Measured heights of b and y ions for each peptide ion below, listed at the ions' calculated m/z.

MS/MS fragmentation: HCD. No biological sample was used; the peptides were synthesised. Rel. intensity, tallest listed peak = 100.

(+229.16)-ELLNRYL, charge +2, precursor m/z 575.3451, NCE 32
(132.10,14) [y1]
(295.17,21) [y2]
(359.21,28) [b1]
(428.27,100) [b5 2+]
(451.27,3) [y3]
(472.30,29) [b2]
(509.80,63) [b6 2+]
(565.31,9) [y4]
(585.38,42) [b3]
(678.39,11) [y5]
(699.42,15) [b4]
(791.48,23) [y6]
(1018.59,3) [b6]

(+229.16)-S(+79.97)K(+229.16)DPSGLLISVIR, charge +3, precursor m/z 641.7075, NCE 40
(175.12,42) [y1]
(288.20,4) [y2]
(377.72,5) [b2 2+]
(397.17,6) [b1]
(435.23,97) [b3 2+]
(474.30,13) [y4]
(555.78,3) [b6 2+]
(587.39,12) [y5]
(612.33,15) [b7 2+]
(668.87,12) [b8 2+]
(700.47,11) [y6]
(725.41,2) [b9 2+]
(763.98,5) [y12 2+]
(813.56,3) [y7]
(870.58,8) [y8]
(957.61,6) [y9]
(1054.66,100) [y10]
(1169.69,2) [y11]

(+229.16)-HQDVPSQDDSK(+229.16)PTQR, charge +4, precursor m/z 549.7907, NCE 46
(175.12,18) [y1]
(184.12,16) [b1 2+]
(248.15,22) [b2 2+]
(303.18,3) [y2]
(305.66,100) [b3 2+]
(355.20,1) [b4 2+]
(367.23,67) [b1]
(404.23,2) [y3]
(429.77,3) [y5 2+]
(473.29,29) [y6 2+]
(495.29,16) [b2]
(501.28,21) [y4]
(530.80,15) [y7 2+]
(588.31,6) [y8 2+]
(610.31,95) [b3]
(652.34,5) [y9 2+]
(695.86,15) [y10 2+]
(709.38,7) [b4]
(744.39,9) [y11 2+]
(945.57,4) [y6]
(1060.59,2) [y7]
(1175.62,2) [y8]
(1390.71,1) [y10]

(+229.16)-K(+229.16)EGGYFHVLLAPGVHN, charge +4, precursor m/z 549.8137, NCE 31
(133.06,4) [y1]
(262.13,2) [y5 2+]
(270.12,23) [y2]
(354.20,1) [y7 2+]
(369.19,2) [y3]
(415.76,1) [b4 2+]
(426.57,85) [b7 3+]
(459.60,52) [b8 3+]
(460.27,14) [y9 2+]
(497.29,54) [b5 2+]
(523.26,47) [y5]
(528.80,2) [y10 2+]
(534.99,17) [b10 3+]
(558.66,18) [b11 3+]
(570.83,100) [b6 2+]
(594.30,16) [y6]
(610.02,7) [b13 3+]
(639.36,61) [b7 2+]
(643.05,2) [b14 3+]
(688.89,11) [b8 2+]
(707.38,14) [y7]
(745.43,8) [b9 2+]
(801.97,3) [b10 2+]
(820.47,17) [y8]
(837.49,5) [b11 2+]
(919.54,2) [y9]
(1140.65,2) [b6]

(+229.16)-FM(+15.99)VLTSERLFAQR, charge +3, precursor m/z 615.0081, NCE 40
(175.12,100) [y1]
(374.21,25) [y3]
(377.24,38) [b1]
(395.74,30) [y6 2+]
(503.78,22) [y8 2+]
(521.28,40) [y4]
(524.27,25) [b2]
(554.30,6) [y9 2+]
(605.33,4) [b8 2+]
(610.84,8) [y10 2+]
(623.34,23) [b3]
(634.37,45) [y5]
(660.38,20) [y11 2+]
(661.87,1) [b9 2+]
(735.40,3) [b10 2+]
(736.43,6) [b4]
(770.92,1) [b11 2+]
(837.47,4) [b5]
(919.51,2) [y7]
(924.51,1) [b6]
(1107.59,2) [y9]
(1220.67,4) [y10]
(1319.74,1) [y11]
(1466.78,3) [y12]

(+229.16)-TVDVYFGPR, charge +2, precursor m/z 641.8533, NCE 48
(175.12,21) [y1]
(272.17,12) [y2]
(329.19,13) [y3]
(331.22,28) [b1]
(430.29,10) [b2]
(476.26,7) [y4]
(545.31,100) [b3]
(639.32,4) [y5]
(644.38,25) [b4]
(738.39,22) [y6]
(807.45,8) [b5]
(853.42,2) [y7]
(952.49,2) [y8]

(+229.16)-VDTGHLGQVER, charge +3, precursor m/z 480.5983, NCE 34
(175.12,22) [y1]
(304.16,4) [y2]
(329.24,4) [b1]
(351.20,2) [y6 2+]
(370.20,98) [b5 2+]
(403.23,8) [y3]
(419.73,17) [y7 2+]
(426.74,10) [b6 2+]
(444.27,32) [b2]
(448.24,3) [y8 2+]
(455.25,9) [b7 2+]
(498.76,10) [y9 2+]
(519.28,10) [b8 2+]
(531.29,9) [y4]
(545.31,8) [b3]
(556.28,2) [y10 2+]
(568.82,2) [b9 2+]
(588.31,100) [y5]
(602.33,86) [b4]
(633.34,2) [b10 2+]
(701.39,46) [y6]
(739.39,13) [b5]
(838.45,1) [y7]

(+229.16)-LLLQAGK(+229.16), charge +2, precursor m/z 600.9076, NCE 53
(343.25,100) [b1]
(376.28,10) [y1]
(433.30,19) [y2]
(456.34,53) [b2]
(504.33,17) [y3]
(569.42,17) [b3]
(632.39,6) [y4]
(697.48,6) [b4]
(745.48,3) [y5]
(858.56,2) [y6]

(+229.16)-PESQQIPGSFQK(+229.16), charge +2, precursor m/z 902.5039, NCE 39
(376.28,51) [y1]
(456.27,56) [b2]
(504.33,20) [y2]
(543.30,32) [b3]
(651.40,12) [y3]
(671.36,68) [b4]
(738.43,10) [y4]
(795.46,9) [y5]
(799.41,100) [b5]
(892.51,77) [y6]
(912.50,21) [b6]
(1005.59,7) [y7]

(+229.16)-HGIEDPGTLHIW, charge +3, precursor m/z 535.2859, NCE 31
(184.12,7) [b1 2+]
(205.10,12) [y1]
(212.63,13) [b2 2+]
(269.17,11) [b3 2+]
(318.18,12) [y2]
(333.69,28) [b4 2+]
(367.23,19) [b1]
(391.21,71) [b5 2+]
(412.23,43) [y7 2+]
(424.25,66) [b2]
(455.24,19) [y3]
(518.77,8) [b8 2+]
(537.33,44) [b3]
(568.32,5) [y4]
(643.84,4) [b10 2+]
(666.38,27) [b4]
(669.37,6) [y5]
(726.39,25) [y6]
(781.40,100) [b5]
(823.45,66) [y7]
(938.47,9) [y8]
(1036.53,3) [b8]
(1067.52,5) [y9]
(1149.61,8) [b9]

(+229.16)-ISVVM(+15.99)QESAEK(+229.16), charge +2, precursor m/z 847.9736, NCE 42
(343.25,68) [b1]
(376.28,52) [y1]
(430.29,100) [b2]
(505.32,18) [y2]
(529.35,54) [b3]
(576.36,17) [y3]
(628.42,28) [b4]
(663.39,19) [y4]
(775.46,2) [b5]
(792.43,8) [y5]
(920.49,5) [y6]

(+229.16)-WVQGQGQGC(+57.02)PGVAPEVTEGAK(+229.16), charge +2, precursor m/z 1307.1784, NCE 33
(376.28,55) [y1]
(416.25,42) [b1]
(447.31,12) [y2]
(504.33,55) [y3]
(515.32,50) [b2]
(633.38,21) [y4]
(643.38,46) [b3]
(700.40,17) [b4]
(734.42,38) [y5]
(828.46,33) [b5]
(833.49,21) [y6]
(885.48,15) [b6]
(962.54,7) [y7]
(1013.54,28) [b7]
(1059.59,100) [y8]
(1070.56,9) [b8]
(1130.63,53) [y9]
(1230.59,45) [b9]
(1286.72,6) [y11]
(1383.77,37) [y12]
(1483.73,12) [b12]
(1554.77,17) [b13]

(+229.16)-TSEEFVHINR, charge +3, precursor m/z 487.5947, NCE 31
(175.12,8) [y1]
(270.16,68) [y4 2+]
(289.16,14) [y2]
(319.69,13) [y5 2+]
(331.22,3) [b1]
(393.22,10) [y6 2+]
(402.25,48) [y3]
(418.25,6) [b2]
(457.75,4) [y7 2+]
(530.27,15) [b7 2+]
(539.30,100) [y4]
(547.29,26) [b3]
(586.81,2) [b8 2+]
(638.37,25) [y5]
(643.83,3) [b9 2+]
(676.34,84) [b4]
(785.44,8) [y6]
(823.40,70) [b5]
(914.48,2) [y7]
(922.47,31) [b6]

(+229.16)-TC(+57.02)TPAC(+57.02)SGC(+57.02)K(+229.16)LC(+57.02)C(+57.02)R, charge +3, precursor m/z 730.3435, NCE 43
(175.12,51) [y1]
(331.22,48) [b1]
(335.15,17) [y2]
(483.26,8) [y5 2+]
(491.25,63) [b2]
(495.18,27) [y3]
(563.28,5) [y6 2+]
(591.79,7) [y7 2+]
(592.30,100) [b3]
(608.26,21) [y4]
(635.31,10) [y8 2+]
(689.35,3) [b4]
(715.32,10) [y9 2+]
(750.84,7) [y10 2+]
(760.39,35) [b5]
(791.38,13) [b10 2+]
(799.37,46) [y11 2+]
(849.89,7) [y12 2+]
(920.42,11) [b6]
(929.91,9) [y13 2+]
(965.52,4) [y5]
(1007.45,8) [b7]
(1007.96,5) [b13 2+]
(1064.47,4) [b8]
(1182.57,7) [y7]
(1224.50,3) [b9]
(1269.61,8) [y8]
(1429.64,5) [y9]
(1597.73,11) [y11]